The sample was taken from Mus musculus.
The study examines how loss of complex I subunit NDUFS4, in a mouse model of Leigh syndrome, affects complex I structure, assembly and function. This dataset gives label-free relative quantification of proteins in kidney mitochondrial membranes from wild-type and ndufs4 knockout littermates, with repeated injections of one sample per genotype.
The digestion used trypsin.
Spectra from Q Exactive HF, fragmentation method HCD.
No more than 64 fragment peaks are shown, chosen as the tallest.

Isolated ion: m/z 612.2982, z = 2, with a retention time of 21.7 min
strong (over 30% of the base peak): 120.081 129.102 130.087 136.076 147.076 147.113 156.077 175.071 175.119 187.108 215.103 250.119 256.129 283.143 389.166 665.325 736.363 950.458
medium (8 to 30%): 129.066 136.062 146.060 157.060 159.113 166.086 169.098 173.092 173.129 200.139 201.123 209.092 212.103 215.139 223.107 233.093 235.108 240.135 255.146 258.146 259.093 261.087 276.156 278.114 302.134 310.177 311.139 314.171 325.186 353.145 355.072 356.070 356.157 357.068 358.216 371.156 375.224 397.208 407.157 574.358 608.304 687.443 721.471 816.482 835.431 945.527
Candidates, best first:
  SSVDVAGPNSYK	very strong, 99%
Calculated mass: 1222.5830 Da; Explained intensity: 56%; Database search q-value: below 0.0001; Neutral mass: 1222.582 Da
Assigned peaks: internal AG at 129.066; y1-18 at 129.102; y1-17 at 130.087; imm Y at 136.076; a2 at 147.076; y1 at 147.113; b2-18 at 157.060; internal SV-28 at 159.113; internal SV-18 at 169.098; b2 at 175.071; internal SV at 187.108; internal PN at 212.103; internal VD at 215.103; b3-18 at 256.129; internal SVD at 302.134; y2 at 310.177; internal VDV at 314.171; internal VAGP at 325.186; internal GPNS at 356.157; b4-18 at 371.156; b4 at 389.166; y3 at 397.208; y5 at 608.304; y6 at 665.325; y7 at 736.363; y8 at 835.431; y9 at 950.458